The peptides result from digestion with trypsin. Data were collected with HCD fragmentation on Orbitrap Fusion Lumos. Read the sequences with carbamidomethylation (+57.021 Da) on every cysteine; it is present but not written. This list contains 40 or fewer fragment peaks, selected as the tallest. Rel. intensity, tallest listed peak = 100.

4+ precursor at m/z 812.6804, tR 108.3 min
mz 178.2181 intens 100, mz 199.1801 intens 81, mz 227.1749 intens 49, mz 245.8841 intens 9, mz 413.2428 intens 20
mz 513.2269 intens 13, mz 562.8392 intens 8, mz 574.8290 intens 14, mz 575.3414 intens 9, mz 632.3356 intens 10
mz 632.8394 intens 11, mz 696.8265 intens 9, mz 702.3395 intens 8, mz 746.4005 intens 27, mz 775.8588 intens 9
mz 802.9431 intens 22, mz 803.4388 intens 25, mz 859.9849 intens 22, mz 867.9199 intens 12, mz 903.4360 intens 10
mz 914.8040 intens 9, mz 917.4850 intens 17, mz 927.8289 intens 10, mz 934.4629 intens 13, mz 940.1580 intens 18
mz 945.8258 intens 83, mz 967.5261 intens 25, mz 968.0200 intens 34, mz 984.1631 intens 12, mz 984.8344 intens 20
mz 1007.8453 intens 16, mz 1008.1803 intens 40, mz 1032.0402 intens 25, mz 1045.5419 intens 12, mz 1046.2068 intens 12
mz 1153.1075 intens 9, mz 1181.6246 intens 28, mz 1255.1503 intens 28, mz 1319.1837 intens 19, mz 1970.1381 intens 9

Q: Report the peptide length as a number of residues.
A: The peptide has 29 residues.

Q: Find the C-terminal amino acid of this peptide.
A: R = arginine.

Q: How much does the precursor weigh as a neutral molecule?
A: That works out to 3246.692 Da: (m/z − 1.00728) × 4.

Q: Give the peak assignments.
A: 199.1801 a2, 227.1749 b2, 413.2428 b4, 574.8290 y10++, 632.3356 y11++, 632.8394 y11++ isotope, 746.4005 y13++, 802.9431 y14++, 803.4388 y14++ isotope, 945.8258 y25+++, 967.5261 y17++, 968.0200 y17++ isotope, 984.1631 y26+++, 1007.8453 y27+++, 1008.1803 y27+++ isotope, 1032.0402 y18++, 1045.5419 y28+++, 1153.1075 y19++, 1181.6246 y20++, 1255.1503 y21++, 1319.1837 y23++

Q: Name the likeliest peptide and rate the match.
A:
#1 LLADPTGAFGK(gg)ETDLLLDDSLVSIFGNRR | 99%

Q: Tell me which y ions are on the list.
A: y10, y11, y13, y14, y17, y18, y19, y20, y21, y23, y25, y26, y27 and y28.

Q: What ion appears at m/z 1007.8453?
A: Ion y27+++ is the peak at m/z 1007.8453: the last 27 residues (ADPTGAFGKETDLLLDDSLVSIFGNRR), charge 3+.